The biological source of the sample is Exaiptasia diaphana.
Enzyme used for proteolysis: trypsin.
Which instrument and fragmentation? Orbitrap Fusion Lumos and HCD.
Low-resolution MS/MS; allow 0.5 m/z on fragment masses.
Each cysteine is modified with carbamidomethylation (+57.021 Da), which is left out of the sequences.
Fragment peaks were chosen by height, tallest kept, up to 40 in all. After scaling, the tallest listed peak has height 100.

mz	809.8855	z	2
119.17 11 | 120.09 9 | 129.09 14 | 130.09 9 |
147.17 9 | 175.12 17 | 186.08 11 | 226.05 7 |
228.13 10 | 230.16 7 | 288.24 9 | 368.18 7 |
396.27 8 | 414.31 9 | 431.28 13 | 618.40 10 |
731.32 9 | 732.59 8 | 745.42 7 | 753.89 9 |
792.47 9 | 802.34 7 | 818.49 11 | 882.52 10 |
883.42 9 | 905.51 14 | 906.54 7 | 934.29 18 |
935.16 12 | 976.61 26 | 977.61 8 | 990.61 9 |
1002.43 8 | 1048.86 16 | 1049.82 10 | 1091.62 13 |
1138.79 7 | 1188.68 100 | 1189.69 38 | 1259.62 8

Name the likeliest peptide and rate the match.
1) SSANAPDASSLSLNER, 0.99

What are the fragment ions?
147.17 -> a2; 175.12 -> b2 or y1; 228.13 -> b3-H2O; 414.31 -> b5-NH3; 431.28 -> b5; 618.40 -> y5; 818.49 -> y7; 905.51 -> y8; 906.54 -> y8 M+1; 976.61 -> y9; 977.61 -> y9 M+1; 1091.62 -> y10; 1188.68 -> y11; 1189.69 -> y11 M+1; 1259.62 -> y12

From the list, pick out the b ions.
b5.